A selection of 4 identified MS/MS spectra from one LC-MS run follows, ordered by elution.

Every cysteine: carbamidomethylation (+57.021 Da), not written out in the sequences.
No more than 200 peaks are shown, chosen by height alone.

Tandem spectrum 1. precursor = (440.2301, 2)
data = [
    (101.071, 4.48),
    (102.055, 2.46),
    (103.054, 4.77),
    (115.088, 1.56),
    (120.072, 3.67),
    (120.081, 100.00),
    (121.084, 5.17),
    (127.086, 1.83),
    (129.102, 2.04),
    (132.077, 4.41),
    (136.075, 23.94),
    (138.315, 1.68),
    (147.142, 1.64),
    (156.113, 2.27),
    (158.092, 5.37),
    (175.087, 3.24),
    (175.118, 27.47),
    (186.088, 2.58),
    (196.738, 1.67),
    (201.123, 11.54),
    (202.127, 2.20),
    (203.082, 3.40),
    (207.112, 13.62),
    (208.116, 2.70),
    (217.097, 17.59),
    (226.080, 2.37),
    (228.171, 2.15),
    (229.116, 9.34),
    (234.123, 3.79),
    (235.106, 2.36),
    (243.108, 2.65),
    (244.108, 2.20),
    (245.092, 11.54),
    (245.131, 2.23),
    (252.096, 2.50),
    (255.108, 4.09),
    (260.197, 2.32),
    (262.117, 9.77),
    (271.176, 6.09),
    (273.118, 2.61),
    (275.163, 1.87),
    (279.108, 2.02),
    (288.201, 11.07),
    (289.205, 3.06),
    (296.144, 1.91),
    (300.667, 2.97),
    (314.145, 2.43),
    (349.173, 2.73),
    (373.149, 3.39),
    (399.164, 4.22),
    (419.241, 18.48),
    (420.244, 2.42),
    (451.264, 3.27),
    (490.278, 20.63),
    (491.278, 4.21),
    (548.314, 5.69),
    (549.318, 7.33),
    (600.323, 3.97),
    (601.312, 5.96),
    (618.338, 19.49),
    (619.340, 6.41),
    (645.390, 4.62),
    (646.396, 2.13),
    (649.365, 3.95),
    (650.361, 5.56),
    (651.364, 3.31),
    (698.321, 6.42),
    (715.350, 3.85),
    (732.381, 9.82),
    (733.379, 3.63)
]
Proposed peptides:
  FNQAMLR - 99%
Fragment ions: immonium Q = 101.071; immonium F = 120.081; immonium F isotope = 121.084; y1-NH3+ = 158.092; y1+ = 175.118; internal AM = 203.082; a2+ = 234.123; internal NQ = 243.108; b2-H2O+ = 244.108; b2-NH3+ = 245.092; internal ML = 245.131; b2+ = 262.117; y2-NH3+ = 271.176; y2+ = 288.201; y2+ isotope = 289.205; internal NQA = 314.145; b3-NH3+ = 373.149; y3+ = 419.241; y3+ isotope = 420.244; y4+ = 490.278; y4+ isotope = 491.278; y5-NH3+ = 601.312; y5+ = 618.338; y5+ isotope = 619.340; y6-NH3+ = 715.350; y6+ = 732.381; y6+ isotope = 733.379

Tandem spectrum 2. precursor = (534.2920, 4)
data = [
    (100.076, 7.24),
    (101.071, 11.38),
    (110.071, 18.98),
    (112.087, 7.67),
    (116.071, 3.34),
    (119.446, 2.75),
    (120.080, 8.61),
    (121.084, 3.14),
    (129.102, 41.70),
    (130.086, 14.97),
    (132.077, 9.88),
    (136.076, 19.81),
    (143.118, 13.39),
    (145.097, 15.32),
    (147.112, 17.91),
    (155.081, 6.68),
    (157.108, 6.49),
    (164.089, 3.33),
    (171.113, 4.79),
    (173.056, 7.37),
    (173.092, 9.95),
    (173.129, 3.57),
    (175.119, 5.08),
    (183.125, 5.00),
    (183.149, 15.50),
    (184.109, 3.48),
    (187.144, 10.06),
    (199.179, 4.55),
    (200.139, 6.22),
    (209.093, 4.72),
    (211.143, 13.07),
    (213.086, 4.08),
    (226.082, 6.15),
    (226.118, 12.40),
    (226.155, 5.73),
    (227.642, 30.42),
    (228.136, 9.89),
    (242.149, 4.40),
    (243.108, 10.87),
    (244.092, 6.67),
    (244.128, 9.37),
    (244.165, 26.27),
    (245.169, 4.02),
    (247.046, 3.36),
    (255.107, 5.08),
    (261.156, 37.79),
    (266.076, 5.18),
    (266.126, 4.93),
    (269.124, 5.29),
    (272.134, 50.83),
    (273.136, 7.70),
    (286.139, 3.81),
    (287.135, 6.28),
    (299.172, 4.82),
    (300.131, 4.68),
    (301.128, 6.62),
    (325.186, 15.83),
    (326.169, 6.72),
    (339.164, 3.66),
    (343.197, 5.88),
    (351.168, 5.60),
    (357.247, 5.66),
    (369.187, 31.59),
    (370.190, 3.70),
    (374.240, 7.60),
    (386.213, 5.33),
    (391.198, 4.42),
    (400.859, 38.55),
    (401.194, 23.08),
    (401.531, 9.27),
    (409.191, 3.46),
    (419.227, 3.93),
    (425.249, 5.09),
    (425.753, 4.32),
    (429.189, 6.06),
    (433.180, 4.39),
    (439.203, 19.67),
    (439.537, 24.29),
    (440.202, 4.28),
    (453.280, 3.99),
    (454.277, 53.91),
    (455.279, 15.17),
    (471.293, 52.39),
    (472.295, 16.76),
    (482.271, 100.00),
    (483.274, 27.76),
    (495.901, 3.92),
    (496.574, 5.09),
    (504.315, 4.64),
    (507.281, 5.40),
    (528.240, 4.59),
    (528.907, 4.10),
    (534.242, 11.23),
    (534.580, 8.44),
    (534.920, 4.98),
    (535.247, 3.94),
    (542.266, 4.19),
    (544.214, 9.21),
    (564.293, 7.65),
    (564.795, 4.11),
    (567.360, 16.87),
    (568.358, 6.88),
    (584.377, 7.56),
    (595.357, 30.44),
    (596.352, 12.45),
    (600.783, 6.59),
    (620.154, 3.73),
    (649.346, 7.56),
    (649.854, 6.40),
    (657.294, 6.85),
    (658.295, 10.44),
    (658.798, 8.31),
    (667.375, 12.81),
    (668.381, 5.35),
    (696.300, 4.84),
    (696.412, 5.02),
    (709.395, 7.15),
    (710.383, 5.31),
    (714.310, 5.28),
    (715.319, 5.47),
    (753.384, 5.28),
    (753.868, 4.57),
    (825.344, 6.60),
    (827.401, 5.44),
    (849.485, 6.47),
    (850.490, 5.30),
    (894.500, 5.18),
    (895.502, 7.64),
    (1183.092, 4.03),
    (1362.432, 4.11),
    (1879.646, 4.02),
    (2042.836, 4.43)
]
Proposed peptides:
  RDPILNQGIDYHQIPLNK - 99%
Fragment ions: immonium Q = 101.071; immonium H = 110.071; immonium R-NH3 = 112.087; y1-H2O+ = 129.102; y1-NH3+ = 130.086; immonium Y = 136.076; y1+ = 147.112; y2-NH3+ = 244.128; b2-NH3+ = 255.107; y2+ = 261.156; b2+ = 272.134; b2+ isotope = 273.136; internal GID = 286.139; internal QGI = 299.172; internal NQG = 300.131; internal PLN = 325.186; internal DPI = 326.169; b3+ = 369.187; b3+ isotope = 370.190; y3+ = 374.240; b7++ = 419.227; y7++ = 425.249; y7++ isotope = 425.753; internal YHQ = 429.189; y4-H2O+ = 453.280; a4+ = 454.277; a4+ isotope = 455.279; y4+ = 471.293; y4+ isotope = 472.295; b4+ = 482.271; b4+ isotope = 483.274; internal DYHQ = 544.214; y9++ = 564.293; y9++ isotope = 564.795; a5+ = 567.360; a5+ isotope = 568.358; y5+ = 584.377; b5+ = 595.357; y11++ = 649.346; b6+ = 709.395; y7+ = 849.485; y7+ isotope = 850.490
Likely co-fragmented peptide: ATNIYFLPK (2+, m/z 533.80): b2+ = 173.092; y2+ = 244.165; b3+ = 287.135; y3+ = 357.247; y4+ = 504.315; y5+ = 667.375; y7+ = 894.500

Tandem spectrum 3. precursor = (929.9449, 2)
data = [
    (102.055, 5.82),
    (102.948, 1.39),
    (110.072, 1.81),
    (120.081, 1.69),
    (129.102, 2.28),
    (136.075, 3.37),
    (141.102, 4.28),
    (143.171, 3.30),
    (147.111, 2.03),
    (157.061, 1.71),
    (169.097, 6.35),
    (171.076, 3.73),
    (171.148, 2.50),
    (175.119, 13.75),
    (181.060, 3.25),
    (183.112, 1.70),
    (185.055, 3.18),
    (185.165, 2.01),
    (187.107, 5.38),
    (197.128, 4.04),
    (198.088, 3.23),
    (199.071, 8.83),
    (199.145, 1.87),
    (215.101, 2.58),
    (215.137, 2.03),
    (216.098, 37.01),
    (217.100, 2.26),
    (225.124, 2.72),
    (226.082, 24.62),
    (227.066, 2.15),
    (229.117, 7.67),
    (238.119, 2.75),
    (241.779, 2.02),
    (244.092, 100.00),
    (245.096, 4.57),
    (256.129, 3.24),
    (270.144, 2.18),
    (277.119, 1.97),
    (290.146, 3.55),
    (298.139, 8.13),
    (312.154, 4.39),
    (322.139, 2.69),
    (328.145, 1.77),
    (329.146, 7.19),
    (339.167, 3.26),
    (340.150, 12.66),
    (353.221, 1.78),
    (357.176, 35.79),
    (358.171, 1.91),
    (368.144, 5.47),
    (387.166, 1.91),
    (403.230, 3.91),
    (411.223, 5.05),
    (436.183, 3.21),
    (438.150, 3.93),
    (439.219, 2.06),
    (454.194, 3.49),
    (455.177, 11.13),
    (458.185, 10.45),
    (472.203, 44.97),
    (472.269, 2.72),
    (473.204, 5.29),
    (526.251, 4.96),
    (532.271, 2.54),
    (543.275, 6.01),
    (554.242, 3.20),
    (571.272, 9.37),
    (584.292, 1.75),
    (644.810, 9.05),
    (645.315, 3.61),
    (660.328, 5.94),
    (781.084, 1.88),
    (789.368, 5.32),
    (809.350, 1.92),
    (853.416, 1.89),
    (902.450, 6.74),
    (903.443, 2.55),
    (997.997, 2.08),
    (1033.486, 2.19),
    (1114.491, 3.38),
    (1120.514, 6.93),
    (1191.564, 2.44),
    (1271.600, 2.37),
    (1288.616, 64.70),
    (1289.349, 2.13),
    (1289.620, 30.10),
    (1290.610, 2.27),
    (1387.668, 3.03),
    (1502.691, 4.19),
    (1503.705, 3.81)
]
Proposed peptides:
  NEIDVPASMLEQEIDR - 99%
Fragment ions: immonium E = 102.055; internal PA-CO = 141.102; internal PA = 169.097; y1+ = 175.119; internal DV-CO = 187.107; internal VP = 197.128; internal DV = 215.101; a2+ = 216.098; a2+ isotope = 217.100; b2-H2O+ = 226.082; b2-NH3+ = 227.066; internal ID = 229.117; internal PAS-H2O = 238.119; b2+ = 244.092; b2+ isotope = 245.096; internal PAS = 256.129; y2+ = 290.146; internal DVP = 312.154; b3-H2O+ = 339.167; b3-NH3+ = 340.150; b3+ = 357.176; internal PASM = 387.166; y3+ = 403.230; b4-H2O+ = 454.194; b4-NH3+ = 455.177; b4+ = 472.203; b4+ isotope = 473.204; y4+ = 532.271; a5+ = 543.275; b5-NH3+ = 554.242; b5+ = 571.272; y11++ = 644.810; y11++ isotope = 645.315; y5+ = 660.328; y6+ = 789.368; y7+ = 902.450; y8+ = 1033.486; y9+ = 1120.514; y10+ = 1191.564; y11-NH3+ = 1271.600; y11+ = 1288.616; y11+ isotope = 1289.620; y12+ = 1387.668; y13+ = 1502.691; y13+ isotope = 1503.705

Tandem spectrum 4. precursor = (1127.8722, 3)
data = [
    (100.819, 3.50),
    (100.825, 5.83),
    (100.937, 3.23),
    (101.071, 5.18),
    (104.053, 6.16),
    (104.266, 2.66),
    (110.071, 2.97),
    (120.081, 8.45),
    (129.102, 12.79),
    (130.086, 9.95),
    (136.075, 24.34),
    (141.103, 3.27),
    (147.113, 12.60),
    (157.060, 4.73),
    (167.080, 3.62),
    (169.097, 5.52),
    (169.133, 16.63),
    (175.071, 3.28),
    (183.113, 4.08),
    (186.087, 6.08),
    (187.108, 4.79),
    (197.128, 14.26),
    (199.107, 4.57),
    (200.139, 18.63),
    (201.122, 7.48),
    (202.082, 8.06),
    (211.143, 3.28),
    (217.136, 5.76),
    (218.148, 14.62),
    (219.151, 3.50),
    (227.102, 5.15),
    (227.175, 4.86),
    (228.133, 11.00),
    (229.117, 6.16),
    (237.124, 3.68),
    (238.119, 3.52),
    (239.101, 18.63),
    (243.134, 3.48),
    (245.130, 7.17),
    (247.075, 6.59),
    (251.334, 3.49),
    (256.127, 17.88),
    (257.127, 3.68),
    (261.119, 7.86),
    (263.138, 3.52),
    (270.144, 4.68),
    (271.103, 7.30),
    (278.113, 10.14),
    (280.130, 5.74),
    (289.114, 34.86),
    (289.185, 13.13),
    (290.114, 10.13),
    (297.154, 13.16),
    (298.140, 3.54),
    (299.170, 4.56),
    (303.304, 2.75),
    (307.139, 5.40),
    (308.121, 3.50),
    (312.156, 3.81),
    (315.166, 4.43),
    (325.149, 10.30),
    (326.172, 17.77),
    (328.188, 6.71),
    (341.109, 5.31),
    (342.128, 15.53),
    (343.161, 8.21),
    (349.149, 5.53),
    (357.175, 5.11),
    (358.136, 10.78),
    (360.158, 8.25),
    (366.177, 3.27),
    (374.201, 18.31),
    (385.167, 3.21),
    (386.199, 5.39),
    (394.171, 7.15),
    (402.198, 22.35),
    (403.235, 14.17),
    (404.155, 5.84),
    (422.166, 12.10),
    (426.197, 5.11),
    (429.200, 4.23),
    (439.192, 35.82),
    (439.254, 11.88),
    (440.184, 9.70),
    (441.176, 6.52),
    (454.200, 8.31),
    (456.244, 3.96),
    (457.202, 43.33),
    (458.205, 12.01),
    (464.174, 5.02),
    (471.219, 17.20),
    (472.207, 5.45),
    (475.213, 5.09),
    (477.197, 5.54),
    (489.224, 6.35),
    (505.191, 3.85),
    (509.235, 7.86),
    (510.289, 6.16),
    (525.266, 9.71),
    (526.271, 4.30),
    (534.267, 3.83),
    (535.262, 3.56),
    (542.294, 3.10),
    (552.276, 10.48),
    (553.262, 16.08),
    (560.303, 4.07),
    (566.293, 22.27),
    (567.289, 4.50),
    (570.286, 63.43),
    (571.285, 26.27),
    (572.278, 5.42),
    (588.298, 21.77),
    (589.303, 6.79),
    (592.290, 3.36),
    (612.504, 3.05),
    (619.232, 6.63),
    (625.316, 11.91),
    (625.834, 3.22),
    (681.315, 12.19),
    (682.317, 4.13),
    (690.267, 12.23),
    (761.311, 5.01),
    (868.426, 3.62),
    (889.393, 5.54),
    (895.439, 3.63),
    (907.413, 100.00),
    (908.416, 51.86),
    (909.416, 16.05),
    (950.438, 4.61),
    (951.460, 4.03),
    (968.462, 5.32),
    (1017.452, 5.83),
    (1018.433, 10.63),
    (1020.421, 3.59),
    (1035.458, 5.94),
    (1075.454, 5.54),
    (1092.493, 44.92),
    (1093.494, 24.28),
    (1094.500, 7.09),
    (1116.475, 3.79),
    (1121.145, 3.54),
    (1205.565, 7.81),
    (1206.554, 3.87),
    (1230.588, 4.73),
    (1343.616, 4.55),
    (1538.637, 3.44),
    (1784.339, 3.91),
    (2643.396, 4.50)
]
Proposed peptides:
  SSNISVPVELADNQTYVLDMLGQPEDYNAAK - 90%
Fragment ions: immonium Q = 101.071; immonium M = 104.053; y1-H2O+ = 129.102; y1-NH3+ = 130.086; immonium Y = 136.075; y1+ = 147.113; b2-H2O+ = 157.060; internal SV-H2O = 169.097; internal VP-CO = 169.133; b2+ = 175.071; internal GQ = 186.087; internal SV = 187.108; internal VP = 197.128; internal PE-CO = 199.107; y2-H2O+ = 200.139; y2-NH3+ = 201.122; internal SN = 202.082; internal ML-CO = 217.136; y2+ = 218.148; y2+ isotope = 219.151; internal PE = 227.102; internal NI = 228.133; internal VE = 229.117; internal EL = 243.134; internal ML = 245.130; internal DM = 247.075; a3+ = 261.119; internal YV = 263.138; b3-H2O+ = 271.103; internal YN = 278.113; b3+ = 289.114; y3+ = 289.185; internal SNI-H2O = 297.154; internal LGQ = 299.170; internal SNI = 315.166; internal PVE = 326.172; internal VLD = 328.188; internal PED = 342.128; internal YNA = 349.149; internal DNQ = 358.136; internal LDM = 360.158; a4+ = 374.201; b4-NH3+ = 385.167; y4-NH3+ = 386.199; b4+ = 402.198; y4+ = 403.235; internal ELAD = 429.200; internal PVEL = 439.254; internal DYNA = 464.174; b5-H2O+ = 471.219; b5-NH3+ = 472.207; b5+ = 489.224; internal PEDY = 505.191; y9-H2O++ = 509.235; internal PVELA = 510.289; a6+ = 560.303; y5+ = 566.293; b6-H2O+ = 570.286; b6-H2O+ isotope = 571.285; b6+ = 588.298; b6+ isotope = 589.303; internal PEDYN = 619.232; internal PVELAD = 625.316; y6+ = 681.315; y6+ isotope = 682.317; internal PEDYNA = 690.267; y8-H2O+ = 889.393; b9-H2O+ = 895.439; y8+ = 907.413; y8+ isotope = 908.416; y8+ 2nd isotope = 909.416; y9-H2O+ = 1017.452; y9-NH3+ = 1018.433; y9+ = 1035.458; y10-NH3+ = 1075.454; y10+ = 1092.493; y10+ isotope = 1093.494; y10+ 2nd isotope = 1094.500; y11+ = 1205.565

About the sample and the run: Protease: trypsin. Measured on Q Exactive (HCD).